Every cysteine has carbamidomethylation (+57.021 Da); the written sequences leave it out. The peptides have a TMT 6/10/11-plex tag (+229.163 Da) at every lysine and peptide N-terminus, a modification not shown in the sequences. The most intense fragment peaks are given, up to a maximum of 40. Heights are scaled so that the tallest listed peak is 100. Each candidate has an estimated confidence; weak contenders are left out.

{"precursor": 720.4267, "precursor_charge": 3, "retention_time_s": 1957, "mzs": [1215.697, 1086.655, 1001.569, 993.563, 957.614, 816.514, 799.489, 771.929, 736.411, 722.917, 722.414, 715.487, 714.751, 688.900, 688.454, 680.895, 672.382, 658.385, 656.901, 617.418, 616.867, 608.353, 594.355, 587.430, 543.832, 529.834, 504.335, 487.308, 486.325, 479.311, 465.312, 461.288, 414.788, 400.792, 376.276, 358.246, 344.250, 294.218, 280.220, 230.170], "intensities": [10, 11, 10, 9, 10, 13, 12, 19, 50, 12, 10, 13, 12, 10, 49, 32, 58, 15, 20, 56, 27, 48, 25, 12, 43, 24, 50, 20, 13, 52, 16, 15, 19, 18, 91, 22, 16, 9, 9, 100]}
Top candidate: KQLEEEQQALQK
Conf.: high
Mods: only the fixed ones
Precursor mass error: +0.8 ppm
Protein: Tropomyosin beta chain (Tpm2, P58774)
Residues: 37-48
Measured neutral mass: 2158.258 Da
Cleavage: one end was not made by the enzyme
Order not shown by the fragments: none
Interpreted peaks:
y1 376.28
y2 504.34
y3 617.42
y4 688.45
y5 816.51
b1 587.43
b1 2+ 294.22
b2 715.49
b2 2+ 358.25
b3 2+ 414.79
b4 957.61
b4 2+ 479.31
b5 1086.66
b5 2+ 543.83
b6 1215.70
b6 2+ 608.35
b7 2+ 672.38
b8 2+ 736.41
b9 2+ 771.93
y2-H2O 486.33
y2-NH3 487.31
y5-NH3 799.49
p-NH3 3+ 714.75
cleaved tag 230.17

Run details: The biological material was derived from Mus musculus. Proteins were subjected to digestion with trypsin. Instrument and fragmentation method: Q Exactive, HCD.